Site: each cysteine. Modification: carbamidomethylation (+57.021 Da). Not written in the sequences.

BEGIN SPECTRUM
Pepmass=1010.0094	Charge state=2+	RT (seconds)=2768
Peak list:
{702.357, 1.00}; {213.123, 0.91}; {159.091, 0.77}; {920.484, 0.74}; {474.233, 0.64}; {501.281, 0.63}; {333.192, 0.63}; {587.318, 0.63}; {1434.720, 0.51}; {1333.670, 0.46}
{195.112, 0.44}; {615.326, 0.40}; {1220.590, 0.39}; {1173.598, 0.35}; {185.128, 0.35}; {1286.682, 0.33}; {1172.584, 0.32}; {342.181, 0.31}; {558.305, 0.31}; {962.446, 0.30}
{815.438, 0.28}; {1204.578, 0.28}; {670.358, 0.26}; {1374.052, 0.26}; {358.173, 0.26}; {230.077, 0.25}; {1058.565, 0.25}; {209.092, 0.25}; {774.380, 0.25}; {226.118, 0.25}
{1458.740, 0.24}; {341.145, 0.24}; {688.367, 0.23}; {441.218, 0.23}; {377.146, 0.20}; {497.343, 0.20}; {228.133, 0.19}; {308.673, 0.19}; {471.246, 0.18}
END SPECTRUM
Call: KNDFTQIDELISGGPAWK (confident)
Monoisotopic mass: 2018.0109 Da | Share of listed intensity explained: 43% | Cleavages seen: 9 of 17 | Precursor neutral mass: 2018.004 Da
Fragment matches:
immonium W: 159.09
b2-NH3: 226.12
y2: 333.19
b3-NH3: 341.15
b3: 358.17
internal NDF: 377.15
internal IDEL: 471.25
y4: 501.28
y5: 558.31
y6: 615.33
y7: 702.36
y8: 815.44
b8: 962.45
y11: 1172.58
y11 13C: 1173.60
b10: 1204.58

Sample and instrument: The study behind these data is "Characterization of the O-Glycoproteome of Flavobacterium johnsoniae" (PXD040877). Taxon: Flavobacterium johnsoniae UW101. Sample details: strain: UW101; extract: SDS-PAGE gel bands, trypsin digest. For digestion, trypsin was used. Spectrometer: Orbitrap Fusion Lumos.